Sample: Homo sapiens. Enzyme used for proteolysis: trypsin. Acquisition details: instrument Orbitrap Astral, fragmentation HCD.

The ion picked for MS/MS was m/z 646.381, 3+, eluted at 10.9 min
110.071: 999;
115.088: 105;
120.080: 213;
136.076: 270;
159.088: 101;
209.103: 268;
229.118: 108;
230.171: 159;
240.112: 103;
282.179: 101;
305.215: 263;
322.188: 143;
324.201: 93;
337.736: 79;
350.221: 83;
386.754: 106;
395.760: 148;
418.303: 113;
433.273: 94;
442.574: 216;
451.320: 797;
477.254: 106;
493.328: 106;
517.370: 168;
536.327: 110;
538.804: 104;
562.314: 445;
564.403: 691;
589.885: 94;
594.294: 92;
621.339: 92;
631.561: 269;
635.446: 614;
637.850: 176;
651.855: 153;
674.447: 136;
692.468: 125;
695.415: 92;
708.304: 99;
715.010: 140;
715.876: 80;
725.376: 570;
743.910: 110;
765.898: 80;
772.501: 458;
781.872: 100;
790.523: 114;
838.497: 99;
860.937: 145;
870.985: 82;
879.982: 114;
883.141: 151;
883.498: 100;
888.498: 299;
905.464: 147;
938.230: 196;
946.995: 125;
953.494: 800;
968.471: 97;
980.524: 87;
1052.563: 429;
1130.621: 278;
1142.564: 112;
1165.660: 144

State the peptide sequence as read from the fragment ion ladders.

The precursor at m/z 646.381, charge 3+, has a neutral mass of 1936.121 Da.

y series, C-terminal residue first, counted from water plus a proton (19.018):
y1 451.320: +432.302 = K(+304.21)
y2 564.403: +113.083 = L/I
y3 635.446: +71.043 = A
y4 772.501: +137.055 = H
From: last y ion; to: whole peptide (MH+); difference: 1164.63 = unidentified residues

b ladder, read from the N-terminal end, beginning with a proton (1.007):
b2 562.314: +561.307 = possibly A + W, or C(+57.02) + P, or E + Q, after taking off the terminal +304.21
b3 725.376: +163.062 = Y
b5 953.494: +228.118 = possibly D + L/I, or E + V
b6 1052.563: +99.069 = V
b7 1165.660: +113.097 = L/I

Reading, N- to C-terminus: [gap 561.307]Y[gap 228.118]VLHALK[TMTpro] (unresolved stretches are given as masses). I and L are not distinguished.

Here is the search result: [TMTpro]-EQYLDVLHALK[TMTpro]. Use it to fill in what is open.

[TMTpro]-EQ accounts for the 561.307 gap (calc. 561.308).
LD accounts for the 228.118 gap (calc. 228.111).
The peptide's calculated mass is 1936.128 Da.

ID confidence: high
Peak assignments: 110.071 [imm(H)] | 136.076 [imm(Y)] | 209.103 [internal HA] | 229.118 [internal LD] | 305.215 [cleaved tag] | 322.188 [internal LHA] | 350.221 [internal VLH] | 386.754 [y4++] | 451.320 [y1] | 562.314 [b2] | 564.403 [y2] | 635.446 [y3] | 651.855 [b8++] | 725.376 [b3] | 743.910 [b10++] | 772.501 [y4] | 953.494 [b5] | 1052.563 [b6] | 1165.660 [b7]